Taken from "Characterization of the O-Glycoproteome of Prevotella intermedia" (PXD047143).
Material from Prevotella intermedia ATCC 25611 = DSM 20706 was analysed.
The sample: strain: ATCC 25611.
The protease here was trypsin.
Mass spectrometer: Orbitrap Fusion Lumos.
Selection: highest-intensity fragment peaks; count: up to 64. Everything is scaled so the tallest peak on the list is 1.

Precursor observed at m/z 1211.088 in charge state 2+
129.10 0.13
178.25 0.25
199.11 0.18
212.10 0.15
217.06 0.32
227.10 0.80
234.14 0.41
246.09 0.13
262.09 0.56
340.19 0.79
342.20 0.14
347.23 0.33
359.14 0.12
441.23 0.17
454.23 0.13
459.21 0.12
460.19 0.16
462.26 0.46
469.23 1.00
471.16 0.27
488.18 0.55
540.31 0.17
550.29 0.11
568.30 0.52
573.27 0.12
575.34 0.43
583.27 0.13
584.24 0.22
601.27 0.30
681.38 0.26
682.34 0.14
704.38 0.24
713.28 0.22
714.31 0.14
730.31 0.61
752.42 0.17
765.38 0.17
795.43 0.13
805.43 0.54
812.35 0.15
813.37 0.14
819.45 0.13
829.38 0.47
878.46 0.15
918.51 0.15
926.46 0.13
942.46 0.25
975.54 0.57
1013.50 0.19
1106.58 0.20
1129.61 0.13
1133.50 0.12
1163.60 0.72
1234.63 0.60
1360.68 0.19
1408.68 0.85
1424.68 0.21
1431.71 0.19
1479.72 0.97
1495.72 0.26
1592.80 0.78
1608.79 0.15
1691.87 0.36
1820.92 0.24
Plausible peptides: {"M(ox)NPELEVLAC(pam)AGMGLTELDLSK": "90%"}
Elemental formula: C102H173N25O36S3
Share of listed intensity explained: 83%
Bonds covered: 19 of 21
Stretches of unproven order: M1-N2, S21-K22
Interpreted peaks: 129.10 is y1-H2O | 199.11 is internal PE-CO | 212.10 is internal NP | 227.10 is internal PE | 234.14 is y2 | 246.09 is internal AC(pam) | 262.09 is b2 | 340.19 is internal PEL | 342.20 is internal LEV | 347.23 is y3 | 359.14 is b3 | 454.23 is internal NPEL | 459.21 is internal TELD | 460.19 is a4 | 462.26 is y4 | 469.23 is internal PELE | 471.16 is b4-NH3 | 488.18 is b4 | 568.30 is internal PELEV | 573.27 is a5 | 575.34 is y5 | 584.24 is b5-NH3 | 601.27 is b5 | 681.38 is internal PELEVL | 704.38 is y6 | 713.28 is b6-NH3 | 730.31 is b6 | 765.38 is b7-CH4SO | 805.43 is y7 | 812.35 is b7-NH3 | 829.38 is b7 | 878.46 is b8-CH4SO | 918.51 is y8 | 942.46 is b8 | 975.54 is y9 | 1013.50 is b9 | 1106.58 is y10 | 1163.60 is y11 | 1234.63 is y12 | 1408.68 is y13 | 1479.72 is y14 | 1592.80 is y15 | 1691.87 is y16 | 1820.92 is y17